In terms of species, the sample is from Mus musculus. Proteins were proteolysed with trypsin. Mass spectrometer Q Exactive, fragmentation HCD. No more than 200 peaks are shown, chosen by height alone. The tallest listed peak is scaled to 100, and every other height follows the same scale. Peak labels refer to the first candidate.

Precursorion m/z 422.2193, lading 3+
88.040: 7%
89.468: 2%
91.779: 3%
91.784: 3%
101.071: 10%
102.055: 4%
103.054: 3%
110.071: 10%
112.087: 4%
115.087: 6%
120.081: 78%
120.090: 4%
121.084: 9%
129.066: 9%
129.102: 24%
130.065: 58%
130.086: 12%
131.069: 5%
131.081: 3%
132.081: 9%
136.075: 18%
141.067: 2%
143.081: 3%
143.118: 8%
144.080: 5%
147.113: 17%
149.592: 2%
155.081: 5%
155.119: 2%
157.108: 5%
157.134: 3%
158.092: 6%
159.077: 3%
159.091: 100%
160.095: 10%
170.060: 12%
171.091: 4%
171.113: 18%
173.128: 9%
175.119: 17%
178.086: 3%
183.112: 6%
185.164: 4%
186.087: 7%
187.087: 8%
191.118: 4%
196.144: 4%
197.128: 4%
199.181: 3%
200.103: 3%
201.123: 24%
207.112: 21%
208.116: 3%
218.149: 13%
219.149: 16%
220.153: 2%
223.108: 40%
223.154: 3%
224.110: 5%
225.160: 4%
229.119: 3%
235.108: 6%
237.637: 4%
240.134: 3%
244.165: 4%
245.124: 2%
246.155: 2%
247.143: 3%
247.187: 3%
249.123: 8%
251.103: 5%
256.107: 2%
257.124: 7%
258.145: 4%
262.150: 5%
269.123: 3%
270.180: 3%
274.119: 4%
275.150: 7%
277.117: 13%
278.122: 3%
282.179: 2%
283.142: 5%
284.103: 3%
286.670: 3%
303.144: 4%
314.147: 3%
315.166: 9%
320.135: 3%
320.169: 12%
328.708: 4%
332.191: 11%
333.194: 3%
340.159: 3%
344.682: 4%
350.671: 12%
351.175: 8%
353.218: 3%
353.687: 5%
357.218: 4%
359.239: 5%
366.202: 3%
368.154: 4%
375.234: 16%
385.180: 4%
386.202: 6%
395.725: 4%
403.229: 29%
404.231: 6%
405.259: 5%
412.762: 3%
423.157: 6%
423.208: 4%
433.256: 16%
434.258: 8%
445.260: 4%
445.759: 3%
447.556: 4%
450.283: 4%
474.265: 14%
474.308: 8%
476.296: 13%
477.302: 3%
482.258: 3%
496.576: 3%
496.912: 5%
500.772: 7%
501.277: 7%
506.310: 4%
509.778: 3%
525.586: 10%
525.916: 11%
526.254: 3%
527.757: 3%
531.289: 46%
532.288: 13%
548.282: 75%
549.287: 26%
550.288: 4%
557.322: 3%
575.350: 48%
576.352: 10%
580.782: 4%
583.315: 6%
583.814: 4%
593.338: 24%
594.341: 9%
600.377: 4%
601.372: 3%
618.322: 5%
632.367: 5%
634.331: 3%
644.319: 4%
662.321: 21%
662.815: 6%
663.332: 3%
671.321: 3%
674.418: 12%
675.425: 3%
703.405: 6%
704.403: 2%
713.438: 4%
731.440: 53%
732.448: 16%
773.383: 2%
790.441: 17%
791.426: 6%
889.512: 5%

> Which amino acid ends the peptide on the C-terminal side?
Lysine, symbol K.

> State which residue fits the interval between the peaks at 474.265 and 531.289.
For a gap of 57.024, the match is glycine (G), with residue mass 57.021.

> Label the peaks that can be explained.
88.040 = D immonium | 112.087 = R-17 immonium | 129.102 = y1-18 | 130.086 = y1-17 | 136.075 = Y immonium | 147.113 = y1 | 159.091 = W immonium | 160.095 = W immonium+i | 200.103 = GAA internal | 201.123 = y2-17 | 218.149 = y2 | 229.119 = y5-17(2+) | 237.637 = y5(2+) | 257.124 = AAN internal | 303.144 = b2-17 | 314.147 = GAAN internal | 315.166 = y3-17 | 320.169 = b2 | 332.191 = y3 | 333.194 = y3+i | 350.671 = y7-17(2+) | 351.175 = y7-17(2+)+i | 386.202 = y4-17 | 403.229 = y4 | 404.231 = y4+i | 405.259 = a3 | 433.256 = b3 | 434.258 = b3+i | 474.265 = y5 | 531.289 = y6 | 532.288 = y6+i | 548.282 = b4 | 549.287 = b4+i | 550.288 = b4+2i | 773.383 = b6-18

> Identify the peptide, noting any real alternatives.
1) RYLDWGAANAK: firm, 99%
Likely also present: IGVTVLSR/2 at m/z 422.77, with 171.113 = b2 | 175.119 = y1 | 262.150 = y2 | 270.180 = b3 | 375.234 = y3 | 575.350 = y5 | 674.418 = y6 | 731.440 = y7